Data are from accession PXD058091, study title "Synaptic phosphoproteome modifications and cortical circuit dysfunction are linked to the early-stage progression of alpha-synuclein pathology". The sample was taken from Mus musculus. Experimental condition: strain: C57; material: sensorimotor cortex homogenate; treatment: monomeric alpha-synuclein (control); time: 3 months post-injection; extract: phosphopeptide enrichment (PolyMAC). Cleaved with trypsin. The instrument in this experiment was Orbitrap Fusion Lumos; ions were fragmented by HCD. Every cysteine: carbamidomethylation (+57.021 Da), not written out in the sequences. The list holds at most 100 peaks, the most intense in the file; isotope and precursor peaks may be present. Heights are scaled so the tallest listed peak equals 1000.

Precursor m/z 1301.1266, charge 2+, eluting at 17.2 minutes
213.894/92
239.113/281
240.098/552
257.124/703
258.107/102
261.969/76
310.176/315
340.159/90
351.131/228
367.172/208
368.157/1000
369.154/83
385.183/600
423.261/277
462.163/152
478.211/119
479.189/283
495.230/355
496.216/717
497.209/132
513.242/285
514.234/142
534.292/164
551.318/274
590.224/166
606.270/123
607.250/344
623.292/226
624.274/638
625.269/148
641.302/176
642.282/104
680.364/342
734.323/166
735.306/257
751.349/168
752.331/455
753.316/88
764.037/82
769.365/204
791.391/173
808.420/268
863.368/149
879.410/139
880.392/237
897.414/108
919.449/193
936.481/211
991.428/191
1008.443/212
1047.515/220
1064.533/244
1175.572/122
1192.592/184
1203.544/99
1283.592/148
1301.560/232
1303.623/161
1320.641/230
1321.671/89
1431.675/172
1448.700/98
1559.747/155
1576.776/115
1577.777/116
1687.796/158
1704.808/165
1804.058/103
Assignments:
ion	m/z
y2 +YK	310.176
y3 +L	423.261
y4 +Q	551.318
y5 +E	680.364
y6 +Q	808.420
y7 +Q	936.481
y8 +Q	1064.533
y9 +Q	1192.592
y10 +Q	1320.641
y11 +Q	1448.700
y12 +Q	1576.776
y13 +Q	1704.808
b2 +QQ	257.124
b3 +Q	385.183
b4 +Q	513.242
b5 +Q	641.302
b6 +Q	769.365
b7 +Q	897.414
y4-NH3	534.292
y6-NH3	791.391
y7-NH3	919.449
y8-NH3	1047.515
y9-NH3	1175.572
y10-NH3	1303.623
y11-NH3	1431.675
y12-NH3	1559.747
y13-NH3	1687.796
b2-H2O	239.113
b2-NH3	240.098
b3-H2O	367.172
b3-NH3	368.157
b4-H2O	495.230
b4-NH3	496.216
b5-H2O	623.292
b5-NH3	624.274
b6-H2O	751.349
b6-NH3	752.331
b7-H2O	879.410
b7-NH3	880.392
b8-NH3	1008.443
QE internal	258.107
y12 M+1	1577.777
Sequence: QQQQQQQQQQQQQQQEQLYK, probability 0.99
Mass error: +2.3 ppm | Share of listed intensity explained: 75% | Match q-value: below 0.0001 | Measured neutral mass: 2600.239 Da | Order taken from the database: Y19-K20